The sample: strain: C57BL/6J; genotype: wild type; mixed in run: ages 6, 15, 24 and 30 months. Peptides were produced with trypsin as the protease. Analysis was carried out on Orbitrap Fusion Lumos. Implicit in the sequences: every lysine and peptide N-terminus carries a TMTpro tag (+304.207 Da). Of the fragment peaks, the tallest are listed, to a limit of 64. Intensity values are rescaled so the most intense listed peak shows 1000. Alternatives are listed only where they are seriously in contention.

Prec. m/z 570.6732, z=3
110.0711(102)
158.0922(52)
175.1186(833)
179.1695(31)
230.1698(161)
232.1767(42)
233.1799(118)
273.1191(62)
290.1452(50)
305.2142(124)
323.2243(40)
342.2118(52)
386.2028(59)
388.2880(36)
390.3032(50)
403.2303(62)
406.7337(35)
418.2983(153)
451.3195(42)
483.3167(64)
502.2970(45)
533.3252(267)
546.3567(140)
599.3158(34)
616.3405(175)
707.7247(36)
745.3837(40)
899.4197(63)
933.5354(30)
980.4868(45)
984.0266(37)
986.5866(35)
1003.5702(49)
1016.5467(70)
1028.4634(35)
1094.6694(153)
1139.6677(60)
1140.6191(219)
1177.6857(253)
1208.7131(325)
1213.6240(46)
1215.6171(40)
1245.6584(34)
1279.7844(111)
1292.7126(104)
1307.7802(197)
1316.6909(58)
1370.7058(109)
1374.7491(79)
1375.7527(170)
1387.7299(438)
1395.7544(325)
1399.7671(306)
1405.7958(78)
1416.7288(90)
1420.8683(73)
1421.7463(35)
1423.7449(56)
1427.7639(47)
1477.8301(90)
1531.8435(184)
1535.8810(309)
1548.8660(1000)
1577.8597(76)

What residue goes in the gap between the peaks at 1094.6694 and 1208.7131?
For a gap of 114.0437, the match is asparagine (N), with residue mass 114.0429.

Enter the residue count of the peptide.
It has 9 residues.

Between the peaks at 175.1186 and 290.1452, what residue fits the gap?
For a gap of 115.0266, the match is aspartate (D), with residue mass 115.0269.

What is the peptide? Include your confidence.
- LDKENVLDR (prob. 99%)

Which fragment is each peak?
158.09 [y1-NH3+], 175.12 [y1+], 273.12 [y2-NH3+], 290.15 [y2+], 305.21 [whole tag], 386.20 [y3-NH3+], 390.30 [a1+], 403.23 [y3+], 418.30 [b1+], 483.32 [b3++], 502.30 [y4+], 533.33 [b2+], 599.32 [y5-NH3+], 616.34 [y5+], 745.38 [y6+], 1094.67 [b4+], 1177.69 [y7+], 1208.71 [b5+], 1279.78 [a6+], 1292.71 [y8+], 1307.78 [b6+], 1420.87 [b7+], 1535.88 [b8+]

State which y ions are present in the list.
y1, y2, y3, y4, y5, y6, y7 and y8.

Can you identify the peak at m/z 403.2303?
m/z 403.2303 represents y3+, namely the last 3 residues (LDR), charge 1+.

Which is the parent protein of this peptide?
Tropomyosin alpha-3 chain (Tpm3, P21107), residues 14 to 22.